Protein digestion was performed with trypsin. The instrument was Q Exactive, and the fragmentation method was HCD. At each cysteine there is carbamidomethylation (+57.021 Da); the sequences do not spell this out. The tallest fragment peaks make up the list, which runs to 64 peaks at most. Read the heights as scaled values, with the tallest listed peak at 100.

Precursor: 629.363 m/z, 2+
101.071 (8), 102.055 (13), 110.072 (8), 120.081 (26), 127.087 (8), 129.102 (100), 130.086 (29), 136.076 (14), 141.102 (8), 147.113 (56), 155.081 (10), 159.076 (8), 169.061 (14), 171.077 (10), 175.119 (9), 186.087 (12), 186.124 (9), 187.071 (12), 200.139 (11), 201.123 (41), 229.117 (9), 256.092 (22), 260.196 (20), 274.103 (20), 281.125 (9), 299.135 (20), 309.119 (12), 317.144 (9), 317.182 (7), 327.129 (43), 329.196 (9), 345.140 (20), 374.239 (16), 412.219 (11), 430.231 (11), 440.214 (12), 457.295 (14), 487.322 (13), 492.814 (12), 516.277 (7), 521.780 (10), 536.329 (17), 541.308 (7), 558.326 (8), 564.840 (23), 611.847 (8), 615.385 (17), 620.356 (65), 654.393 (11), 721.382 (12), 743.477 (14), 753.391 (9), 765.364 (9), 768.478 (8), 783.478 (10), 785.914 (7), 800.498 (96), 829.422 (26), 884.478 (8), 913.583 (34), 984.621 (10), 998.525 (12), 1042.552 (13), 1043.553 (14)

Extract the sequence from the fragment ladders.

Taking the precursor at m/z 629.363 with its charge of 2+, we get a neutral mass of 1256.711 Da.

y series (read from the C-terminus; start 19.018, water plus a proton):
y1 147.113: +128.095 = K
y2 260.196: +113.083 = L/I
y3 374.239: +114.043 = N
y4 487.322: +113.083 = L/I
y5 615.385: +128.063 = Q
y6 743.477: +128.092 = K
y7 800.498: +57.021 = G
y8 913.583: +113.085 = L/I
y9 984.621: +71.038 = A
From the last y ion to the intact peptide (MH+): 273.10 = perhaps C(+57.02) + L/I, or S + W (order unknown)

b ladder from the N-terminus, baseline proton = 1.007:
b? 187.071: +186.064 = perhaps W, or A + D, or E + G (order unknown)
b? 274.103: +87.032 = S
b? 345.140: +71.037 = A
b? 884.478: +539.338 = a stretch that the mass alone does not identify
b? 998.525: +114.047 = N
From the last b ion to the whole peptide (MH+ - H2O): 241.18 = perhaps K + L/I (order unknown)

What the steps support is [gap 186.064]SALGKQLNLK; they leave the rest open. Read L as L or I.

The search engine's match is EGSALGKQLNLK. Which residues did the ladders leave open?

Gap 186.064 -> EG (186.064)
Whole peptide: calculated 1256.709 Da, measured 1256.711.

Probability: 0.99
What each peak is: 101.071 Imm-Q | 102.055 a1 | 129.102 y1-H2O | 130.086 y1-NH3 | 147.113 y1 | 159.076 a2 | 169.061 b2-H2O | 186.124 internal-GK | 187.071 b2 | 256.092 b3-H2O | 260.196 y2 | 274.103 b3 | 317.144 a4 | 327.129 b4-H2O | 345.140 b4 | 374.239 y3 | 440.214 b5-H2O | 457.295 y8²⁺ | 487.322 y4 | 492.814 y9²⁺ | 536.329 y10²⁺ | 564.840 y11²⁺ | 615.385 y5 | 620.356 prec-H2O²⁺ | 743.477 y6 | 753.391 b8-H2O | 783.478 y7-NH3 | 800.498 y7 | 884.478 b9 | 913.583 y8 | 984.621 y9 | 998.525 b10